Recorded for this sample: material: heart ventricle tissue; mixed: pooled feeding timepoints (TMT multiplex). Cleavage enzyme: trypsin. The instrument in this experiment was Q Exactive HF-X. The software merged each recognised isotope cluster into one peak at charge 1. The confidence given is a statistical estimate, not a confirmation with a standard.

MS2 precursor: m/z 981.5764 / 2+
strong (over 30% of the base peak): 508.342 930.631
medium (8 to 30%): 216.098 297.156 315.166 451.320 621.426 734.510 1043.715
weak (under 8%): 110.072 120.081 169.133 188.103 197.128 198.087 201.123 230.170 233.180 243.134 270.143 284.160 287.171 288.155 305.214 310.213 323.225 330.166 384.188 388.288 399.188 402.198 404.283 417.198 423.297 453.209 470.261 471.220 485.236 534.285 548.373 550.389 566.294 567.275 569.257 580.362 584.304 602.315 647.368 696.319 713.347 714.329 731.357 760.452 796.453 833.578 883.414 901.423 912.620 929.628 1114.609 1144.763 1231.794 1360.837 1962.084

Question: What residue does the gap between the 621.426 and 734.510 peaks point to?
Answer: The residue mass of leucine or isoleucine (L/I) is 113.084, which matches the gap of 113.084.

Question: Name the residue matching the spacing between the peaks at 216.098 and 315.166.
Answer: Measured gap 99.068 versus residue mass 99.068: a match to valine (V).

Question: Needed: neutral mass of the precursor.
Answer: (m/z − 1.00728) × 2 = 1961.138 Da.

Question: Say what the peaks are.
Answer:
451.320: y1
508.342: y2
621.426: y3
734.510: y4
833.578: y5
930.631: y6
1043.715: y7
1144.763: y8
1231.794: y9
1360.837: y10
216.098: b2
315.166: b3
402.198: b4
602.315: b6
731.357: b7
198.087: b2-18
297.156: b3-18
384.188: b4-18
471.220: b5-18
584.304: b6-18
713.347: b7-18
714.329: b7-17
901.423: b9-18
188.103: a2
287.171: a3
169.133: internal PV-28
197.128: internal PV
201.123: internal TV
243.134: internal LE
270.143: internal TVS-18
288.155: internal TVS
310.213: internal LPV
330.166: internal SLE
417.198: internal SSLE
423.297: internal LPVL
305.214: intact tag

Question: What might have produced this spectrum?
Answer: NTVSSLESTLPVLLGK[TMTpro], very high

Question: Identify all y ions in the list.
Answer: y1, y2, y3, y4, y5, y6, y7, y8, y9 and y10.

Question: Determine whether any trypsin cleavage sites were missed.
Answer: There are none.

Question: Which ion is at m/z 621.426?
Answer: The m/z 621.426 peak is y3, meaning the last 3 residues (LGK), charge 1+.